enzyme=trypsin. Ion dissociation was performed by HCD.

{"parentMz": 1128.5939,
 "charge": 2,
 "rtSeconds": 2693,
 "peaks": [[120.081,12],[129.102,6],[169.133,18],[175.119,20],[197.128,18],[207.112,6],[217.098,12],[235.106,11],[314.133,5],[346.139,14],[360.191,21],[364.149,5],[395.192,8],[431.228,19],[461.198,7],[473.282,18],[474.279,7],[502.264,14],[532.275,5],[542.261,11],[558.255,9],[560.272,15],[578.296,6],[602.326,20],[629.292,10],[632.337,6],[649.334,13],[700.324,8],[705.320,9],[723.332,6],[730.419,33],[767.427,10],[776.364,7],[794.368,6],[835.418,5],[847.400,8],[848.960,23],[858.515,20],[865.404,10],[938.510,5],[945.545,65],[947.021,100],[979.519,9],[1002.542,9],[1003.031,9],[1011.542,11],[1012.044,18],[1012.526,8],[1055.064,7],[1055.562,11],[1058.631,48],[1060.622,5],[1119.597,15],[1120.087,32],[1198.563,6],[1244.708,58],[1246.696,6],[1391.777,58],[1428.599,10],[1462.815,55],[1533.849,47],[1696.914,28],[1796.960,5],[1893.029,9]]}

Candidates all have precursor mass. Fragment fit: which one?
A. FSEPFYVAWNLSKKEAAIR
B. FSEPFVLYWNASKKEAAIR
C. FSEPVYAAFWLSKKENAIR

The answer is C. Ion types: b and y; matched: 8 for A, 8 for B and 26 for C.

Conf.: very strong, 99%
Fragment ions:
imm. F 120.081
internal PV-CO 169.133
y1 175.119
internal PV 197.128
a2 207.112
b2-H2O 217.098
b2 235.106
internal SEP 314.133
b3-H2O 346.139
internal PVY 360.191
b3 364.149
internal PVYA 431.228
b4 461.198
y4 473.282
internal PVYAA 502.264
a5 532.275
b5-H2O 542.261
b5 560.272
y5 602.326
internal PVYAAF 649.334
b6-H2O 705.320
b6 723.332
y6 730.419
y13++ 767.427
b7-H2O 776.364
b7 794.368
b8-H2O 847.400
y14++ 848.960
y7 858.515
b8 865.404
y16-NH3++ 938.510
y8 945.545
y16++ 947.021
y17-H2O++ 1002.542
y17-NH3++ 1003.031
y17++ 1011.542
y17++ iso1 1012.044
y18++ 1055.064
y18++ iso1 1055.562
y9 1058.631
precursor-H2O++ 1119.597
precursor-NH3++ 1120.087
b10 1198.563
y10 1244.708
y11 1391.777
y12 1462.815
y13 1533.849
y14 1696.914
y16 1893.029